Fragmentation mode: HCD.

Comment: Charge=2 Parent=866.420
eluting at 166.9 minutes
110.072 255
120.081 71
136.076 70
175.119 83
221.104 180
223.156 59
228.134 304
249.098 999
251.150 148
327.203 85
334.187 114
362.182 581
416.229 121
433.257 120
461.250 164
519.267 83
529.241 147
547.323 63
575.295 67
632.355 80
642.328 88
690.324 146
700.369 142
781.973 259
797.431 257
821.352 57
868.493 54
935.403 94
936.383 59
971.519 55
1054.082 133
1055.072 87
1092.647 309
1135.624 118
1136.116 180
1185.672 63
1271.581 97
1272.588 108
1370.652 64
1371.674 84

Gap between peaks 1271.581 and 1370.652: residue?
A gap of 99.071 fits valine (V), residue mass 99.068.

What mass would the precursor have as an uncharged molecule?
Neutral mass = 2 × (m/z − 1.00728) = 1730.825 Da.

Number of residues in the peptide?
Residues: 15.

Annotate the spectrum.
{"y3 +HLF": 416.229, "y7": 797.431, "y11": 1271.581, "y12 +V": 1370.652, "b2 +(-17.03)-QH": 249.098, "b3 +I": 362.182, "b4 +V": 461.250, "b5 +N": 575.295, "b6 +D": 690.324, "b8 +MN": 935.403, "a2": 221.104, "a3": 334.187, "a4": 433.257, "internal HI-CO": 223.156, "internal NL": 228.134, "internal HI": 251.150, "internal IVN": 327.203, "internal PGNLH": 519.267, "internal PGNLHL": 632.355, "imm(H)": 110.072, "imm(F)": 120.081, "y11 13C": 1272.588}

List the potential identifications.
(-17.03)-QHIVNDMNPGNLHLF - firm, 99%

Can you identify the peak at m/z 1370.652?
It is y12 at m/z 1370.652: the last 12 residues (VNDMNPGNLHLF), charge 1+.

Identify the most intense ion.
m/z 249.098 = b2; the first 2 residues (QH), charge 1+.